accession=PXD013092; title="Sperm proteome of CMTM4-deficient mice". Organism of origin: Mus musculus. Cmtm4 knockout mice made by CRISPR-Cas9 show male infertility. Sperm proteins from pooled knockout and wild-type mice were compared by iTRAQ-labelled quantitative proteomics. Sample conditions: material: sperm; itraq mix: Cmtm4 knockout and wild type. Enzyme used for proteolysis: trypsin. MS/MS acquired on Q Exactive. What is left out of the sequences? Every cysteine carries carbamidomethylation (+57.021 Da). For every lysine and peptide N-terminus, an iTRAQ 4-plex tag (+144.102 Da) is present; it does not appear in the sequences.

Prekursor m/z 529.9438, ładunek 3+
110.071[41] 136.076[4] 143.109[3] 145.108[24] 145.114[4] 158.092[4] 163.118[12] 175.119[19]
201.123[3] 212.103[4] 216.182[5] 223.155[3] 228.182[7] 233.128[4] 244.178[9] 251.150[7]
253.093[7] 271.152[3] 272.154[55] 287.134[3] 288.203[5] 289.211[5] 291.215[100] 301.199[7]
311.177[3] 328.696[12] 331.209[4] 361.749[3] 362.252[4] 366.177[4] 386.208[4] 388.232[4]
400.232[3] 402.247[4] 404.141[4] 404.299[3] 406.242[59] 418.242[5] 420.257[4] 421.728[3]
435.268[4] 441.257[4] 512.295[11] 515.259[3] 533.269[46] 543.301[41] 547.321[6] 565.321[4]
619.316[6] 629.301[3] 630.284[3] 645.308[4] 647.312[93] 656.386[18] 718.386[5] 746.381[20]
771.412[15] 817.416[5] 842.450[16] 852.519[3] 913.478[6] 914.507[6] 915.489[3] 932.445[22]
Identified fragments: 291.215 = y1 +K, 406.242 = y2 +D, 543.301 = y3 +H, 272.154 = y3++, 656.386 = y4 +L, 328.696 = y4++, 771.412 = y5 +D, 386.208 = y5++, 842.450 = y6 +A, 421.728 = y6++, 244.178 = b1 +V, 331.209 = b2 +S, 418.242 = b3 +S, 533.269 = b4 +D, 647.312 = b5 +N, 746.381 = b6 +V, 817.416 = b7 +A, 932.445 = b8 +D, 388.232 = y2-H2O, 400.232 = b3-H2O, 515.259 = b4-H2O, 630.284 = b5-NH3, 216.182 = a1, 619.316 = a5, 718.386 = a6, 223.155 = int(LH-CO), 251.150 = int(LH), 253.093 = int(HD), 366.177 = int(DLH), 404.141 = int(SSDN), 110.071 = immonium H, 145.108 = cleaved tag
Peptide call: VSSDNVADLHDK, probability 0.99
Modifications: only the fixed ones
Molecular formula: C61[13C]6H110N18[15N]2O24
Calculated mass: 1586.8144 Da
Mass error: -3.0 ppm
Explained intensity: 80%
Bonds covered: 11 of 11
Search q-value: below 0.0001
Protein match: Proteasome subunit beta type-5 (Psmb5, O55234)
Precursor neutral mass: 1586.810 Da
Residues the ladder does not order: none